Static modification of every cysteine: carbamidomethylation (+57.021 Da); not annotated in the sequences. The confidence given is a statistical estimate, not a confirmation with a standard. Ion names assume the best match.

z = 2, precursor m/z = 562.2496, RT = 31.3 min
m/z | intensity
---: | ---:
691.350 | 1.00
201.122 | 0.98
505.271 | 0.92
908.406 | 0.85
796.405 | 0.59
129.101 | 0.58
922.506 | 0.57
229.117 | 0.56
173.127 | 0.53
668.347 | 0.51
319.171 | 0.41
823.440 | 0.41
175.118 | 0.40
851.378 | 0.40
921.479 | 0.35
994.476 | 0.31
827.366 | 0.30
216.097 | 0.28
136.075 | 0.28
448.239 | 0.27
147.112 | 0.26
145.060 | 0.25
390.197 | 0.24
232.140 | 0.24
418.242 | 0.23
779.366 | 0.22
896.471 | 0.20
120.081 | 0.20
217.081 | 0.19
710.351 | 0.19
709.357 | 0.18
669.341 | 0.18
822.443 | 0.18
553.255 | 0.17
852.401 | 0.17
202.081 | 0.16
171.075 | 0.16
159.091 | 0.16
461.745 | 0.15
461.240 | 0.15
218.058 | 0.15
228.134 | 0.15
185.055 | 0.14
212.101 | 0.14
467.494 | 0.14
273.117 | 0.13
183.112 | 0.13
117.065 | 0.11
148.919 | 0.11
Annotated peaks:
- y1, 175.118
- y2, 232.140
- y3, 319.171
- y4, 418.242
- y5, 505.271
- y6, 691.350
- y7, 851.378
- y8, 908.406
- b2, 145.060
- b3, 216.097
- b4, 273.117
- a2, 117.065
- imm. W, 159.091
Peptide: SGAGCWSVSGR - almost certain, 99%
Modifications: only the fixed ones; Formula: C45H70N16O16S; Mass error: -2.7 ppm; Matched intensity: 35%; Bonds covered: 9 of 10; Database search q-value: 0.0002; Protein: Tripeptidyl-peptidase 1 (TPP1, O14773); Location: 361-371; Organism: Homo sapiens; Precursor neutral mass: 1122.485 Da

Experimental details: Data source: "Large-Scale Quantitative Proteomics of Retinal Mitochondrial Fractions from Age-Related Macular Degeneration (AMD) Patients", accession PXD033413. Organism: Homo sapiens. Sample conditions: material: retinal pigment epithelium, organelle-enriched fraction; clinical group: early AMD (Minnesota Grading System stage 2). Digestion protease: trypsin. Spectrometer: Orbitrap Fusion Lumos.